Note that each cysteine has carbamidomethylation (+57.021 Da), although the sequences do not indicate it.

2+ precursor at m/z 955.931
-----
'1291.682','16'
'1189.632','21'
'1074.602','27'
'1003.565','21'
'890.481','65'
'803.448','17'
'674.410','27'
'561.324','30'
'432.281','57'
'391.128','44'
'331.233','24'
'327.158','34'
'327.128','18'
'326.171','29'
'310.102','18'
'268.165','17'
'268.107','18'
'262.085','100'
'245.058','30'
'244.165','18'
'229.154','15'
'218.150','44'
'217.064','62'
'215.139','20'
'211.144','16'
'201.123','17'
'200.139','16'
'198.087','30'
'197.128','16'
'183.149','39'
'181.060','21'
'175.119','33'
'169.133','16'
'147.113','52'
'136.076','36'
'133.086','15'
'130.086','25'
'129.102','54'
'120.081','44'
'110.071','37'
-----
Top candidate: M[+15.9949]NEDDTDALSELETLAK, confident, 99%
Elemental formula: C77H127N19O35S; Intensity explained: 61%; Backbone bonds with an ion: 13 of 16; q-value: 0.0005; Precursor neutral mass: 1909.847 Da; Order not shown by the fragments: M1-N2, D4-T6
What each peak is: b2 262.085 | y8 890.481 | y4 432.281 | y1-H2O 129.102 | y1 147.113 | b3 391.128 | y2 218.150 | b2-NH3 245.058 | b2-CH4SO 198.087 | y5 561.324 | y10 1074.602 | y6 674.410 | y1-NH3 130.086 | y3 331.233 | y11 1189.632 | y9 1003.565 | internal-TL 215.139 | b3-CH4SO 327.128 | y7 803.448 | y2-NH3 201.123 | y2-H2O 200.139 | internal-TL-H2O 197.128

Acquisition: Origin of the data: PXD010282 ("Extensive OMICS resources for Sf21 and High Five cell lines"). Organisms in this study: Spodoptera frugiperda and Trichoplusia ni. The proteins had been digested by trypsin. These are deconvoluted peaks, so an ion of higher charge, the precursor included, can appear at its 1+ m/z.